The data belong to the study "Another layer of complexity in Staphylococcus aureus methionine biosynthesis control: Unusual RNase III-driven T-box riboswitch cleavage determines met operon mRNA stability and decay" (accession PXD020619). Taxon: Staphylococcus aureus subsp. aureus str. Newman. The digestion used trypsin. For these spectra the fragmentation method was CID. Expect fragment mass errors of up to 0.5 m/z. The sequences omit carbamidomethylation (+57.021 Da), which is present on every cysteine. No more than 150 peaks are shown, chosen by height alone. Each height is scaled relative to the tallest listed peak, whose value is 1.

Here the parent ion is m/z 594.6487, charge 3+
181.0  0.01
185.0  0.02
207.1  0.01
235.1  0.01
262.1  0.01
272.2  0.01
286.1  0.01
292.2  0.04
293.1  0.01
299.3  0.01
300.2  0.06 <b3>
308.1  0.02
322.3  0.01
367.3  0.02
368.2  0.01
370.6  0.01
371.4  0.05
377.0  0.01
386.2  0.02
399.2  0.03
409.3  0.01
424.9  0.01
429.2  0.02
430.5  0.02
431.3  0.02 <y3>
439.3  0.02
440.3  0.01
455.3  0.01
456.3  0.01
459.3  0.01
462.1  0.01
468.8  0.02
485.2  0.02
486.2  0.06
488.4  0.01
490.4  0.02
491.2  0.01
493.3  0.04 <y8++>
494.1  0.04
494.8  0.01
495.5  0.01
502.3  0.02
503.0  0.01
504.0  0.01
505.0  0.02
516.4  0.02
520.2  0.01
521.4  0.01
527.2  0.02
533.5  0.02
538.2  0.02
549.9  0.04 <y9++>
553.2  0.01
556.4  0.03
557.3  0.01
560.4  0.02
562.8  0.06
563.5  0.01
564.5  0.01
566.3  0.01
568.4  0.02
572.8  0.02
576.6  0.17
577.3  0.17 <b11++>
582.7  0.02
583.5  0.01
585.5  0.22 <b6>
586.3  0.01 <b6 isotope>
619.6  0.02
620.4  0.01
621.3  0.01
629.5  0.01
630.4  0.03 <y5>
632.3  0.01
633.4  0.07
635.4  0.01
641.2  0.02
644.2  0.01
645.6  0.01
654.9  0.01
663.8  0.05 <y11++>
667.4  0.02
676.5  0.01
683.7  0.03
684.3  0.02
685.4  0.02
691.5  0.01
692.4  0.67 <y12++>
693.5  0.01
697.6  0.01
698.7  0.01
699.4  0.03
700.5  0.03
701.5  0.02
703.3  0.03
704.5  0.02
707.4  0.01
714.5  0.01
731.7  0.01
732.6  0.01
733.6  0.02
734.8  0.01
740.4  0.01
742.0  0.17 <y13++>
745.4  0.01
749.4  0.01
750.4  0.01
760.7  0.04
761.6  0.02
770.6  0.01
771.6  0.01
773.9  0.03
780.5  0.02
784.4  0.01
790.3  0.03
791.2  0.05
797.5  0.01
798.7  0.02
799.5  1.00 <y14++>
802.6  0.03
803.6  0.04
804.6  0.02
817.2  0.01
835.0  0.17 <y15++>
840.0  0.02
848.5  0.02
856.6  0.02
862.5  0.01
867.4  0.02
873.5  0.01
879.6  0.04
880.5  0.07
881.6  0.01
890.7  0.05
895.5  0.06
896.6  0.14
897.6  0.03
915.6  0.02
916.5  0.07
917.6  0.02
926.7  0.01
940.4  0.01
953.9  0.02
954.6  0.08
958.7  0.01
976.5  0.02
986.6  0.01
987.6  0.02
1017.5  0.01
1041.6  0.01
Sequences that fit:
1. LADVGEVIHFAQAQQR, firm
Modified residues: none
Monoisotopic mass: 1780.9220 Da
Precursor mass error: +1.3 ppm
Bond coverage: 10 of 15
Protein's organism: Staphylococcus aureus
Precursor neutral mass: 1780.924 Da
Residues the ladder does not order: H9-A11, Q12-A13, Q14-R16